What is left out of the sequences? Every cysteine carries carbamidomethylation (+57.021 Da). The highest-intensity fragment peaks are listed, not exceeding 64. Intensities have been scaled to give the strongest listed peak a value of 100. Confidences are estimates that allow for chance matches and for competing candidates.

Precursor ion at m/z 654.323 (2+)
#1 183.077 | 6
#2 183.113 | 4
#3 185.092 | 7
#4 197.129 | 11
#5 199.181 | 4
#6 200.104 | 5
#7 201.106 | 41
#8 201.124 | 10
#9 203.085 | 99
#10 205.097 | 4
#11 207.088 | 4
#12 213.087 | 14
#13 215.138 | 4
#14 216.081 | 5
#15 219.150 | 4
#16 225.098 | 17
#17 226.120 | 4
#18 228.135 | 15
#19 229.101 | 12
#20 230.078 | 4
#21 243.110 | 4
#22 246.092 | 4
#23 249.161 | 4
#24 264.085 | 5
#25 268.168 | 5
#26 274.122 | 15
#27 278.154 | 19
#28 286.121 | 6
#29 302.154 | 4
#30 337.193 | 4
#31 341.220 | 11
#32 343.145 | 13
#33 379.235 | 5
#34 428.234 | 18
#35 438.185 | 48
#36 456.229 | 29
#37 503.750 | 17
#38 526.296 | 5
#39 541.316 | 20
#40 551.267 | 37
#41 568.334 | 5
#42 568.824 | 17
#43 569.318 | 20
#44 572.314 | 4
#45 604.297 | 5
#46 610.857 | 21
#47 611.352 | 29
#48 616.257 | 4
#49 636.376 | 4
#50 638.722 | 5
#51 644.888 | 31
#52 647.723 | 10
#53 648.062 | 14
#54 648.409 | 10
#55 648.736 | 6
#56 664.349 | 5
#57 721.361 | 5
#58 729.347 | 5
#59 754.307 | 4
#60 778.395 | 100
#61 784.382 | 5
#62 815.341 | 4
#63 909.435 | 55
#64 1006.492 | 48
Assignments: 197.129 -> int. VP, 201.106 -> int. PM-CO, 203.085 -> b2, 228.135 -> int. GGL, 229.101 -> int. PM, 246.092 -> int. MGG, 274.122 -> int. LC, 278.154 -> y2, 286.121 -> int. PMG, 302.154 -> b3, 341.220 -> int. GGLL, 343.145 -> int. PMGG, 438.185 -> y3, 456.229 -> int. PMGGL, 503.750 -> y9^2, 551.267 -> y4, 664.349 -> y5, 778.395 -> y7, 909.435 -> y8, 1006.492 -> y9
Sequence: AMVPMGGLLCMK [secure]
Modifications: only the fixed ones
Theoretical neutral mass: 1306.6270 Da
Matched intensity: 61%
Cleavages seen: 8 of 11
Order not shown by the fragments: A1-M2, M11-K12

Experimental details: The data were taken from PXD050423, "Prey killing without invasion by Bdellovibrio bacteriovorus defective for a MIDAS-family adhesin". Proteomics of empty E. coli prey bdelloplasts left after predation by a Bdellovibrio bacteriovorus mutant lacking the MIDAS adhesin gene bd0875. The aim was to show that predator proteins secreted during failed invasion remain in the dead prey. A single enriched sample was analysed. Urea denaturation, TCEP reduction, chloroacetamide alkylation, LysC and trypsin digestion, C18 stage-tip desalting; nanoLC (C18, 120 min gradient) on Q Exactive, DDA, HCD. The sample was digested using trypsin. Acquisition: HCD on Q Exactive.